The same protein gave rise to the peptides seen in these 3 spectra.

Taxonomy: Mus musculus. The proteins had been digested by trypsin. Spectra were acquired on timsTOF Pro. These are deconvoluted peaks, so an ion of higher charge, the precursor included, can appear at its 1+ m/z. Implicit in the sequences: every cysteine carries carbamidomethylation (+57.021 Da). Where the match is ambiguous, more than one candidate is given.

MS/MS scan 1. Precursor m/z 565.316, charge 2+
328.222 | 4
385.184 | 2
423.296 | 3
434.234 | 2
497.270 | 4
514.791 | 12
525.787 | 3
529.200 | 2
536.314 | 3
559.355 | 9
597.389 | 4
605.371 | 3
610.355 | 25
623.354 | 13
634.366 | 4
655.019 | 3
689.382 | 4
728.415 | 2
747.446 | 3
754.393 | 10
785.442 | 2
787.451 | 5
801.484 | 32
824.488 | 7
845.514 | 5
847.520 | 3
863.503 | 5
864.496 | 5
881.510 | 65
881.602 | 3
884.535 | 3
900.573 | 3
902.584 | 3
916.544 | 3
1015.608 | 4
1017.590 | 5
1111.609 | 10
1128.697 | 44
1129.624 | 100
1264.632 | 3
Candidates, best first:
- TFGK[+86.0368]LLVEH (confidence 0.90)
What each peak is: 1129.624 [precursor], 881.510 [y7], 610.355 [y5], 514.791 [y8^2], 824.488 [y6], 863.503 [y7-18], 845.514 [b7], 497.270 [y4]

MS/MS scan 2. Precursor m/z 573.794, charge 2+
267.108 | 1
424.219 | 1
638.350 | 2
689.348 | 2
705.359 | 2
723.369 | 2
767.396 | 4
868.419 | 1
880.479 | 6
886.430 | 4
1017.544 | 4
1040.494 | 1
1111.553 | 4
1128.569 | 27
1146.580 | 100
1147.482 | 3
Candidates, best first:
- EHIEK[+86.0368]YKN (confidence 0.90)
What each peak is: 1146.580 [precursor], 880.479 [y6], 767.396 [y5], 1017.544 [y7], 886.430 [b6], 723.369 [b5], 638.350 [y4], 705.359 [b5-18], 868.419 [b6-18], 267.108 [b2], 424.219 [y3]

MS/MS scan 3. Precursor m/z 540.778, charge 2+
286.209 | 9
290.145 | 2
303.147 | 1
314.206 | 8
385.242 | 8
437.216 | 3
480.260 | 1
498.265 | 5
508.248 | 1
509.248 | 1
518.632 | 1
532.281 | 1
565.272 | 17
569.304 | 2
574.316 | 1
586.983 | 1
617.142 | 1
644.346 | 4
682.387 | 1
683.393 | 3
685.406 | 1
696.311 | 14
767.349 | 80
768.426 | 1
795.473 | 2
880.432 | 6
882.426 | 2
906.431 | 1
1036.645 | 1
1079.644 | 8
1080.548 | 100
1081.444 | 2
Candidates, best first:
- K[+72.0211]IAMGAFDR (confidence 0.90)
What each peak is: 1080.548 [precursor], 767.349 [y7], 565.272 [y5], 696.311 [y6], 286.209 [a2], 385.242 [b3], 314.206 [b2], 880.432 [y8], 644.346 [b6], 437.216 [y3], 290.145 [y2], 906.431 [b8], 508.248 [y4]

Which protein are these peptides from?
Medium-chain specific acyl-CoA dehydrogenase, mitochondrial (Acadm, P45952).

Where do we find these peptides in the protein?
KIAMGAFDR (271-279), TFGKLLVEH (308-316), EHIEKYKN (414-421).

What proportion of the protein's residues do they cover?
The peptides cover 26 of the 421 residues, i.e. 6%.